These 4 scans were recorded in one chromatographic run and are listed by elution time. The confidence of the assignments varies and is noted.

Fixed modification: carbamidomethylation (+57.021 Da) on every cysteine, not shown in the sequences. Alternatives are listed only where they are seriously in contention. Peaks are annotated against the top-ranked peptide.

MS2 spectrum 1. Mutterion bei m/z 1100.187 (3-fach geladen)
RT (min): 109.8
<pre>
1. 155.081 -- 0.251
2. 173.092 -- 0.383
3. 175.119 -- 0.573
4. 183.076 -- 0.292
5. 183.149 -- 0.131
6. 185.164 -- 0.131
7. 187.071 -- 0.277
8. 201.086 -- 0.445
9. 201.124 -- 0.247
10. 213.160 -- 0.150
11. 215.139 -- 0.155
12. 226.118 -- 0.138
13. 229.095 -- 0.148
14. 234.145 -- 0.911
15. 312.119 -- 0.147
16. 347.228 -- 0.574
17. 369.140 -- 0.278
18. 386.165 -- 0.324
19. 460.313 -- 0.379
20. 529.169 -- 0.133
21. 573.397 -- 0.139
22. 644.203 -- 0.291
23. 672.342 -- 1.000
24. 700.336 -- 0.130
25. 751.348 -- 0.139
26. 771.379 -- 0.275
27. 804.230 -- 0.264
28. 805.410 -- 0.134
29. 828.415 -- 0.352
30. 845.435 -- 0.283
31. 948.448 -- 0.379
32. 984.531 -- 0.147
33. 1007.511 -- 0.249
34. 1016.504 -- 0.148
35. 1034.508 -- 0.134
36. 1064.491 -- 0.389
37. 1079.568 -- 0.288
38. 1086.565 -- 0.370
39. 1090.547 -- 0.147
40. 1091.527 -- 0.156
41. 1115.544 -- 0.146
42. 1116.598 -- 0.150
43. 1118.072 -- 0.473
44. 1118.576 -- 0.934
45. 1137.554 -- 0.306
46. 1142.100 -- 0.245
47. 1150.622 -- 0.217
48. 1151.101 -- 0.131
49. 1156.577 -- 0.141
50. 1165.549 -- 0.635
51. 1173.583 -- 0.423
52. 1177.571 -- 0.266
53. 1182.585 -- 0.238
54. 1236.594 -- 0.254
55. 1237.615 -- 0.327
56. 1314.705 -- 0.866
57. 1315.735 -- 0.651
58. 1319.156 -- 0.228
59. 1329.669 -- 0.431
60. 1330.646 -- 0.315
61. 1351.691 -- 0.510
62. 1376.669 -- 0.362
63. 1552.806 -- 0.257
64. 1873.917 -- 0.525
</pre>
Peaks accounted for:
234.145	y2 +SK
347.228	y3 +I
460.313	y4 +L
573.397	y5 +L
1079.568	y11
1351.691	y15
1118.072	y23++
1182.585	y24++ +Q(+0.98)
1319.156	y26++ +CL
1376.669	y27++ +D
201.086	b2 +EA
1007.511	y21-NH3++
1173.583	y24-H2O++
183.076	b2-H2O
312.119	b3-H2O
369.140	b4-H2O
529.169	b5-H2O
644.203	b6-H2O
804.230	b7-H2O
173.092	a2
1118.576	y23++ isotope
Interpretation: EAEGCDCLQ(+0.98)GFQITHSLGGGTGSGM(+15.99)GTLLISK
Estimated confidence: toss-up
Next best: EAEGCDCLQGFQ(+0.98)ITHSLGGGTGSGM(+15.99)GTLLISK (long shot); EAEGCDCLQGFQITHSLGGGTGSGM(+15.99)GTLLISK picked at isotope +1 (long shot)

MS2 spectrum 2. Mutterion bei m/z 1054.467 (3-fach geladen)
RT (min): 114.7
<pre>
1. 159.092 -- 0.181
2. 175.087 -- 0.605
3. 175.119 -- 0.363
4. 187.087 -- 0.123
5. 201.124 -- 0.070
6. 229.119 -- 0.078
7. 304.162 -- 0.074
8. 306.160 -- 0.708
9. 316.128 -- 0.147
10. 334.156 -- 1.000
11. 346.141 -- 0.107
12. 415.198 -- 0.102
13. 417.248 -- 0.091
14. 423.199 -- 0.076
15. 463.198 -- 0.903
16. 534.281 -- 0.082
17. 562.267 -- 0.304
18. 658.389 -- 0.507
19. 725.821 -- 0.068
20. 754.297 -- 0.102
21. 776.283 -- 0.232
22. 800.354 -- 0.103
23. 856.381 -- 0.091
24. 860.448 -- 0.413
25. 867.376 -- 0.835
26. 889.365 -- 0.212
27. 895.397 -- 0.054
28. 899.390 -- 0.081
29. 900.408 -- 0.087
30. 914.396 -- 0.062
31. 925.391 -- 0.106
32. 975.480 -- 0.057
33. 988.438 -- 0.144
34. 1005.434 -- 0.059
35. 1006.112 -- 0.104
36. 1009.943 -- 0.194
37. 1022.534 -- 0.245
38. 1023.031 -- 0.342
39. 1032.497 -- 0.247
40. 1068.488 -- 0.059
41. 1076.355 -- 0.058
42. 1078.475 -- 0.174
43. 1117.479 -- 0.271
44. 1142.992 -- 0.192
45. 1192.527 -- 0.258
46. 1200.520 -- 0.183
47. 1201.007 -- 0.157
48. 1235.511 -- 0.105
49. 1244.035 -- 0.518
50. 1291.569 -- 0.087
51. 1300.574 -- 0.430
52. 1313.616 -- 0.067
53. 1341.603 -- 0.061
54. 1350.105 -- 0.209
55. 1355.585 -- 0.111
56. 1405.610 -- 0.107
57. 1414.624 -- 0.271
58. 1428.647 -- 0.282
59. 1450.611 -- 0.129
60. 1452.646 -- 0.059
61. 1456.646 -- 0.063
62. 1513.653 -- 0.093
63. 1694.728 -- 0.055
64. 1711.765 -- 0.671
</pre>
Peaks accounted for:
175.119	y1 +R
304.162	y2 +E
417.248	y3 +L
658.389	y5 +LQ
860.448	y7 +SD
975.480	y8 +D
1032.497	y9 +G
1192.527	y10 +C
1355.585	y11 +Y
1456.646	y12 +T
1513.653	y13 +G
1711.765	y15 +PT
856.381	y15++
1009.943	y18++ +GID(+21.98)
1078.475	y19++ +H
1142.992	y20++ +E
1244.035	y22++ +SD
1300.574	y23++ +I
1350.105	y24++ +V
900.408	y24+++
1414.624	y25++ +E
334.156	b2 +FW
463.198	b3 +E
562.267	b4 +V
1200.520	b10
1313.616	b11 +I
1450.611	b12 +D(+21.98)
725.821	b12++
1694.728	y15-NH3
1235.511	y22-NH3++
1291.569	y23-H2O++
1341.603	y24-NH3++
1405.610	y25-H2O++
988.438	b8-H2O
306.160	a2
201.124	internal-IS
229.119	internal-EV
316.128	internal-WE
415.198	internal-WEV
159.092	imm. W
Interpretation: FWEVISDEHGIDPTGTYCGDSDLQLER and a sodium ion in place of a proton (+21.982 Da), position not fixed by the fragments
Estimated confidence: very likely

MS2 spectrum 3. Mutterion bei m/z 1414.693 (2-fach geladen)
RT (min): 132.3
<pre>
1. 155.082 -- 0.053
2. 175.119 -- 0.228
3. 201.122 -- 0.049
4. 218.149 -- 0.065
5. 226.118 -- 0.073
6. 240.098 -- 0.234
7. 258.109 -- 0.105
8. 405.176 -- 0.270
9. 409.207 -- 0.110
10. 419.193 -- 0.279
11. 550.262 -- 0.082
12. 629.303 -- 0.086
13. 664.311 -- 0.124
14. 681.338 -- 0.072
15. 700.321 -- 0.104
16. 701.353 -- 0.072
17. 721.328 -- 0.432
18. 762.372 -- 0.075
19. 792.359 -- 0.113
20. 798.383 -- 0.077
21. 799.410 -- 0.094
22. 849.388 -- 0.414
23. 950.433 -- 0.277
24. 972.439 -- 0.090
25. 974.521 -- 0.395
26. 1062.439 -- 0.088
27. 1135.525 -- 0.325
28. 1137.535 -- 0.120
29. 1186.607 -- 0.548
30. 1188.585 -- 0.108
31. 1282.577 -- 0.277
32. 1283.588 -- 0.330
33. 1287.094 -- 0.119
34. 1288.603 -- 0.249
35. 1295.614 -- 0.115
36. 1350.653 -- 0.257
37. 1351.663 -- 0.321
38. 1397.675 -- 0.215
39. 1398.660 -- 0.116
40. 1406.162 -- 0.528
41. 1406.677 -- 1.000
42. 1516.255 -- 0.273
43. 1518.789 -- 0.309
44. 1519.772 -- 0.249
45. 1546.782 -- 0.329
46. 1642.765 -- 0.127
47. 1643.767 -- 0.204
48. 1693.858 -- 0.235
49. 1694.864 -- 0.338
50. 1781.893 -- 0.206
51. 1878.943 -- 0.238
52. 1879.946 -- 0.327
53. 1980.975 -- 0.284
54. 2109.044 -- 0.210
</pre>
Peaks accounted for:
218.149	y2 +AK
550.262	y4 +NW(+31.99)
664.311	y5 +N
721.328	y6 +G
792.359	y7 +A
849.388	y8 +G
950.433	y9 +T
1135.525	y11 +GQ
1282.577	y12 +F
1642.765	y15 +NFV
1350.653	y24++
226.118	b3 +AGP
974.521	b9
1186.607	b11 +PD
1546.782	b14 +NFV
1693.858	b15 +F
1878.943	b17 +GQ
201.122	y2-NH3
419.193	y3-NH3
1518.789	a14
1406.162	prec-NH3++
155.082	internal-GP
1283.588	y12 isotope
1643.767	y15 isotope
1694.864	b15 isotope
1879.946	b17 isotope
Interpretation: AGPFGQLFRPDNFVFGQTGAGNNW(+31.99)AK
Estimated confidence: very likely
Formula: C129H182N36O37

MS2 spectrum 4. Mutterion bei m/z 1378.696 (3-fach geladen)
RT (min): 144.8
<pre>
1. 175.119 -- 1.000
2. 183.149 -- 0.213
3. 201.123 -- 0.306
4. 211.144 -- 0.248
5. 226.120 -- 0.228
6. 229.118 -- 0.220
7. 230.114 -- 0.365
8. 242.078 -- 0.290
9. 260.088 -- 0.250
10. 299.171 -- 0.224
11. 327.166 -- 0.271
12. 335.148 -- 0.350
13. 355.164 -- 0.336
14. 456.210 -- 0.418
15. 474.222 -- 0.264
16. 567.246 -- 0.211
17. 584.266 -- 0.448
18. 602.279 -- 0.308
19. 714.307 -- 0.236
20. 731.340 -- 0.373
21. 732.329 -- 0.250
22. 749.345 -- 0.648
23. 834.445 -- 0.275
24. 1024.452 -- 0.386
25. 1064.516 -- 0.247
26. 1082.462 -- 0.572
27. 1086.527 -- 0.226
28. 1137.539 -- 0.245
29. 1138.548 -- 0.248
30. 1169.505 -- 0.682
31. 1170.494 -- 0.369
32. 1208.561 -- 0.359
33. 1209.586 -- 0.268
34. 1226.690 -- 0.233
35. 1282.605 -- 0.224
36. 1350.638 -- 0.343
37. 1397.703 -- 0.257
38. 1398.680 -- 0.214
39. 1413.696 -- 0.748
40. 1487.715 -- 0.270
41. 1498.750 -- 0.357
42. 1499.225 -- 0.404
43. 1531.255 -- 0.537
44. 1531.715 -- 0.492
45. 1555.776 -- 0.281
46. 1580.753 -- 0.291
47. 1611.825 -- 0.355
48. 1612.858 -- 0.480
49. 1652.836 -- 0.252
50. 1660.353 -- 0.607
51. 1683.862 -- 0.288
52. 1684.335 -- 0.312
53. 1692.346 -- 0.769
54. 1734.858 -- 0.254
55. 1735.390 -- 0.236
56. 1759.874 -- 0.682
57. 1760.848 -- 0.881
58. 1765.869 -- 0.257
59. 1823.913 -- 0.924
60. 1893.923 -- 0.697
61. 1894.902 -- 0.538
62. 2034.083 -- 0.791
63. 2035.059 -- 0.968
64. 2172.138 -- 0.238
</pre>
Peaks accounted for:
175.119	y1 +R
834.445	y7
1064.516	y9 +TE
1397.703	y12 +GYI
1498.750	y13 +T
1611.825	y14 +L
1823.913	y16 +PD
1692.346	y30++
1765.869	y31++ +F
260.088	b3 +N(+0.98)GS
474.222	b5 +IT
602.279	b6 +Q
749.345	b7 +F
1660.353	y30-CH4SO++
242.078	b3-H2O
355.164	b4-H2O
456.210	b5-H2O
584.266	b6-H2O
731.340	b7-H2O
732.329	b7-NH3
299.171	internal-GQI
Interpretation: N(+0.98)GSITQFPILTM(+15.99)PNDDITHPVPDLTGYITEGQIFVDR picked at isotope +2
Estimated confidence: very likely
Formula: C184H283N45O61S

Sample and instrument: Proteins were digested with trypsin. Instrument used: Q Exactive.